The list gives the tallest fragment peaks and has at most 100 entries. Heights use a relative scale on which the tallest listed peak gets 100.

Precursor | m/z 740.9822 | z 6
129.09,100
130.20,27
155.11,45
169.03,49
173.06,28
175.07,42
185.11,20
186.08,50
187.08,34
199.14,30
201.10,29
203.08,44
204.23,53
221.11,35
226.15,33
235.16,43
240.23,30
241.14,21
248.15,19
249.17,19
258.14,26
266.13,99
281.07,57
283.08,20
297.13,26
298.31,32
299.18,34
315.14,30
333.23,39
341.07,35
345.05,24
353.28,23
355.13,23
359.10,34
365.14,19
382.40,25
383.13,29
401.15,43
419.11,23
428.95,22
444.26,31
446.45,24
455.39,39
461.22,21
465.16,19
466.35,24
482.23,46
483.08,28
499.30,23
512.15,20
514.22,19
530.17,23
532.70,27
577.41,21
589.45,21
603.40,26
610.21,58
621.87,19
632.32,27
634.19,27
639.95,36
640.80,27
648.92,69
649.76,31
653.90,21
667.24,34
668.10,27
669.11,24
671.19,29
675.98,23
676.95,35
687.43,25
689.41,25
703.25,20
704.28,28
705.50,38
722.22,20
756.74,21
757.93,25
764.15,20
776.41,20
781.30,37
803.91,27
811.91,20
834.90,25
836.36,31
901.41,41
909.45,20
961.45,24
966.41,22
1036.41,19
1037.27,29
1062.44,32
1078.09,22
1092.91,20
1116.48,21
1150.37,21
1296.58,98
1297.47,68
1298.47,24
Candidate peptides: no peptide assigned
Precursor neutral mass: 4439.850 Da

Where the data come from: The biological source of the sample is Mus musculus. The study asks how inhibiting Hsp90 in the spinal cord changes mu-opioid receptor signaling and morphine pain relief in mice. For proteomics, spinal cord lysates from mice treated intrathecally with the Hsp90 inhibitor 17-AAG or with vehicle (3 mice each) were compared by label-free quantitative proteomics. Sample conditions: material: spinal cord lysate; extract: SDS-PAGE gel slice, in-gel trypsin digest. Measured on Orbitrap Fusion Lumos. Expect fragment mass errors of up to 0.5 m/z.